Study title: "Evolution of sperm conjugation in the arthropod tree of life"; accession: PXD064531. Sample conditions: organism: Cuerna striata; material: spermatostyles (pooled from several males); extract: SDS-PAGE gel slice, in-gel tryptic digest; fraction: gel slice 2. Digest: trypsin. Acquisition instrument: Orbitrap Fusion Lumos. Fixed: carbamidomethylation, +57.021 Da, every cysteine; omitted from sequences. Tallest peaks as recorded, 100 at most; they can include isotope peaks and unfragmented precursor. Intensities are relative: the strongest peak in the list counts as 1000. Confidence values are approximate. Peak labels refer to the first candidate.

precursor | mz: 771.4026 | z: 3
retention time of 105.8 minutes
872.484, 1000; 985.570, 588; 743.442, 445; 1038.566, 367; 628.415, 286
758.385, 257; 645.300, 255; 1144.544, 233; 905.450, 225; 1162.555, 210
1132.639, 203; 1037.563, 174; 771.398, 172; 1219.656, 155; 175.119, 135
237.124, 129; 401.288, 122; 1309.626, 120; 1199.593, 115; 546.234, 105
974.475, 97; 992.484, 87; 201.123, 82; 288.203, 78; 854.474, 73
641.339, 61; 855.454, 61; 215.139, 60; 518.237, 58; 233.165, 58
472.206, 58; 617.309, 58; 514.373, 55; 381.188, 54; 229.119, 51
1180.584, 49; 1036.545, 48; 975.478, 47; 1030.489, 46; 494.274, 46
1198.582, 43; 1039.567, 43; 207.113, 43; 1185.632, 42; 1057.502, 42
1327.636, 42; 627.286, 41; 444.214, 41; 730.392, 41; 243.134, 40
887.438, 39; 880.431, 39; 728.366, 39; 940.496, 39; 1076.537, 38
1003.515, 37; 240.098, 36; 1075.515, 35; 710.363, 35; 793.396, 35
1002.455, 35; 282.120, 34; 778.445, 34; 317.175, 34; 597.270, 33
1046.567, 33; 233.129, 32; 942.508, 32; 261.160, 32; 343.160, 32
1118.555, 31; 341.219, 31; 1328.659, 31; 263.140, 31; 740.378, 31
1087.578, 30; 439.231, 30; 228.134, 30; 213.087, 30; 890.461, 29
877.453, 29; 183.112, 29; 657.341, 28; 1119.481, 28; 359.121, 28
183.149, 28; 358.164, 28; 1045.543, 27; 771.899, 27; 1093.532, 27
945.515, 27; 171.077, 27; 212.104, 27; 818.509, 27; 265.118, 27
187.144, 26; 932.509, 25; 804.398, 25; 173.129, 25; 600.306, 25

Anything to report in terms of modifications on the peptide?
Modifications to report: none.

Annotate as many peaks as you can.
y1 +R 175.12 | y2 +L 288.20 | y3 +I 401.29 | y4 +I 514.37 | y5 +N 628.42 | y6 +D 743.44 | y7 +E 872.48 | y8 +I 985.57 | y9 +F 1132.64 | b2 +TY 265.12 | b5 +SGH 546.23 | b6 +V 645.30 | b7 +L 758.39 | b8 +F 905.45 | b9 +S 992.48 | b10 +T 1093.53 | b12 +SF 1327.64 | y7-H2O 854.47 | y7-NH3 855.45 | b6-H2O 627.29 | b7-H2O 740.38 | b8-H2O 887.44 | b9-H2O 974.48 | b10-H2O 1075.52 | b11-H2O 1162.56 | b12-H2O 1309.63 | a2 237.12 | a5 518.24 | a6 617.31 | a7 730.39 | a8 877.45 | parent^3 771.40 | int. IE-CO 215.14 | int. NI 228.13 | int. LF-CO 233.17 | int. IE 243.13 | int. LF 261.16 | int. SGH 282.12 | int. NII 341.22 | int. DNI 343.16 | int. IED 358.16 | int. EDN 359.12 | int. SGHV 381.19 | int. IEDN 472.21 | b9-H2O+i 975.48

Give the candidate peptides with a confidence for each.
TYSGHVLFSTSFIEDNIILR - high